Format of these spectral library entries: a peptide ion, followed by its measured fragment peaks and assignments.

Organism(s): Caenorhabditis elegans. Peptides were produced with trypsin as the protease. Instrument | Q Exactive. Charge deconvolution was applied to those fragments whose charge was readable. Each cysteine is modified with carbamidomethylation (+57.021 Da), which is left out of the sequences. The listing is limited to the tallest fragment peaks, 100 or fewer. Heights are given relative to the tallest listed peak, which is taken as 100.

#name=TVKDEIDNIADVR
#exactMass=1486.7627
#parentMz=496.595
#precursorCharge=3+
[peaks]
* (147.1129,5)
* (157.1333,9)
* (173.1285,42) a2
* (175.1189,14) y1
* (183.1121,10) b2-H2O
* (201.1230,36) b2
* (229.1179,16) ID internal
* (235.1436,5)
* (266.1250,10)
* (274.1872,100) y2
* (389.2139,8) y3
* (441.2023,7)
* (451.2479,5)
* (460.2499,37) y4
* (485.1833,5)
* (575.0443,7)
* (622.2937,20)
* (642.3215,6)
* (744.2987,5)
* (771.3494,7)
* (915.4505,5)
* (934.4177,10)
* (994.4080,6)
* (1317.6511,6)
Match probability: 99%